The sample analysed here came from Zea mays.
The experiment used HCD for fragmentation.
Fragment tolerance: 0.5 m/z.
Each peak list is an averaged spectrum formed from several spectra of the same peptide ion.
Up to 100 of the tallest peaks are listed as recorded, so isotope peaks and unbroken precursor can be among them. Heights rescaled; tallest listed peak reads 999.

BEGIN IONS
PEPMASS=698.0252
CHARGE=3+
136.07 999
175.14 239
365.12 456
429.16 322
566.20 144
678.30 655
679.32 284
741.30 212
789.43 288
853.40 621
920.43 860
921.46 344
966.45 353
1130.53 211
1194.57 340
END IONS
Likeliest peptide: HNIAELLEYLWDVPSHR (probable, 90%)
Modified residues: none
Theoretical neutral mass: 2091.0538 Da
Intensity explained: 64%
Backbone bonds with an ion: 4 of 16
Residues whose order the peaks leave open: H1-I3, A4-L6, L7-E8, Y9-H16
Identified fragments: 136.07 [imm(Y)], 175.14 [y1], 365.12 [b3], 678.30 [b6], 679.32 [b6 isotope], 741.30 [b12-17^2+], 920.43 [b8], 921.46 [b8 isotope]